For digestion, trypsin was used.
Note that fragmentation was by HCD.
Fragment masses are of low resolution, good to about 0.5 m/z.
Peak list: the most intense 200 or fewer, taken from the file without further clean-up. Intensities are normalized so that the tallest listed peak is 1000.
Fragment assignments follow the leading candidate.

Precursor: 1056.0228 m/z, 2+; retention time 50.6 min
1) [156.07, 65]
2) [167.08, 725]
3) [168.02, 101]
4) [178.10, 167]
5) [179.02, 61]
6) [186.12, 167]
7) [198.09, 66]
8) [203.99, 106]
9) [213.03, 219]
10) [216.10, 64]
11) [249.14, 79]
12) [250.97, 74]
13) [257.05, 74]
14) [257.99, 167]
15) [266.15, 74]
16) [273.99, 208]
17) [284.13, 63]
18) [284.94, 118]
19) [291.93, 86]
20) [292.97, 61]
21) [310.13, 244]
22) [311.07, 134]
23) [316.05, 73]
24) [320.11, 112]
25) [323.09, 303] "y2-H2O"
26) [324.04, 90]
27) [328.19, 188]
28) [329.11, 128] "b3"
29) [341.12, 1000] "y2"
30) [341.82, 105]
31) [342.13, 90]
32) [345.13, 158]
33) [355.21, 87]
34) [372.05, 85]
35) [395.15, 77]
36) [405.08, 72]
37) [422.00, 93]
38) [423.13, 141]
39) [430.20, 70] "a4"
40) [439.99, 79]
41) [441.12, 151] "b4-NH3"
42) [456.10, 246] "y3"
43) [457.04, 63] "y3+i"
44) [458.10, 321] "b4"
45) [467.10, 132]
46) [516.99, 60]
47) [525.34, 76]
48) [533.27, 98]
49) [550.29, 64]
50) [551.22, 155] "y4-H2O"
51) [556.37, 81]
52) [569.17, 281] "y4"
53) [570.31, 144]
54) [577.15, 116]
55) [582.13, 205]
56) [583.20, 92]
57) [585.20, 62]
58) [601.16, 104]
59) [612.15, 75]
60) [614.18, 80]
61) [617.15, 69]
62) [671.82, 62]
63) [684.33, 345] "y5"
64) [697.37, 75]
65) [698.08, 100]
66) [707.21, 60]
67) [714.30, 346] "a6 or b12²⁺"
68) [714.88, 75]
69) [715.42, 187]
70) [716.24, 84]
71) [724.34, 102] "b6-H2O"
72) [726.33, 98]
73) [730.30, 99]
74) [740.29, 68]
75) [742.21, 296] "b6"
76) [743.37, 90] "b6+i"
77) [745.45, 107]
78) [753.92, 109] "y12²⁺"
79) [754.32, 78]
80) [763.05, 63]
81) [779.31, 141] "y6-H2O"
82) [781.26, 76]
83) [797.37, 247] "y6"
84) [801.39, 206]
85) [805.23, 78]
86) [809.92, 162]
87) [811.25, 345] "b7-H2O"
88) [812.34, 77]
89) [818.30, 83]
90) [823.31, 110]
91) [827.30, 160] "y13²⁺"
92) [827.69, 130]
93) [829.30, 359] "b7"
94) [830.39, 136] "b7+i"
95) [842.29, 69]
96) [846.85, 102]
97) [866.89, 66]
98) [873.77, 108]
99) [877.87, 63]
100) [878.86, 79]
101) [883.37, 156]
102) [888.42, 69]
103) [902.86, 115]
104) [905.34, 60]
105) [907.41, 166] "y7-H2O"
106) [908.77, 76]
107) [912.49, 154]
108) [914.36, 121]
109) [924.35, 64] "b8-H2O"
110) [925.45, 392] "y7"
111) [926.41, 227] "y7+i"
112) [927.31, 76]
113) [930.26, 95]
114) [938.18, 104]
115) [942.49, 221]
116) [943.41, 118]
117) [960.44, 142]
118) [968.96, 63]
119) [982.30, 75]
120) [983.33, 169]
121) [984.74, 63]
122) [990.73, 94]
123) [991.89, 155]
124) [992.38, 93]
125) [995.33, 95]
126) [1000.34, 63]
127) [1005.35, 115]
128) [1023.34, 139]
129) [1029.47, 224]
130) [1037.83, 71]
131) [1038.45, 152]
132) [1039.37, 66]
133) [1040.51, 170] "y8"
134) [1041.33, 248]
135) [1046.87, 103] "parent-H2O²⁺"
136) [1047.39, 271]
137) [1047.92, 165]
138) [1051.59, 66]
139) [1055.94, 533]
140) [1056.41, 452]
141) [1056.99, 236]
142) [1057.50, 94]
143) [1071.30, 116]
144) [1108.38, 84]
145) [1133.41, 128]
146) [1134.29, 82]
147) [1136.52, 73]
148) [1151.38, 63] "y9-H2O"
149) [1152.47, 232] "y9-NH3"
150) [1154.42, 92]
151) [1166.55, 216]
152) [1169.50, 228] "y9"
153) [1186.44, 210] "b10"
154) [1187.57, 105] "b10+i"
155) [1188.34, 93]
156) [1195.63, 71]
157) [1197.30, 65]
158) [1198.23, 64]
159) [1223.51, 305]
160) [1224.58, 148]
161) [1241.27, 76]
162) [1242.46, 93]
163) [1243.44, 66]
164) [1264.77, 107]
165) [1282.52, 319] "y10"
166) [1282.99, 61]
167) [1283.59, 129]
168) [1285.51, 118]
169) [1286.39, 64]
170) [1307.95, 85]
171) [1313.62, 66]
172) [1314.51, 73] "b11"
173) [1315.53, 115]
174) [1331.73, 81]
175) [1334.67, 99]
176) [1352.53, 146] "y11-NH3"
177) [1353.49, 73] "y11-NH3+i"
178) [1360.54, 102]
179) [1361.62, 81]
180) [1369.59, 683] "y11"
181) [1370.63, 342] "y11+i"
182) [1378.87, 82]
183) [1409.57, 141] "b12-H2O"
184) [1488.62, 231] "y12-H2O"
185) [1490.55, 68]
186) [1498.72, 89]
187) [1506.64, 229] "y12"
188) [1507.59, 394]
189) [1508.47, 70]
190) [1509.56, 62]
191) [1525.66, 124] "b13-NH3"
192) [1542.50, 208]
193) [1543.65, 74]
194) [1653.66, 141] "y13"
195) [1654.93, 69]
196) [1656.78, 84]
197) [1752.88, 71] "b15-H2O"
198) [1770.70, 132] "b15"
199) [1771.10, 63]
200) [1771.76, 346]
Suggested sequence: LSQEFHSLEDKLDLDH(cam)K, likely, 70%; or LSQEFHSLEDKLDLDHK(cam), long shot, 5%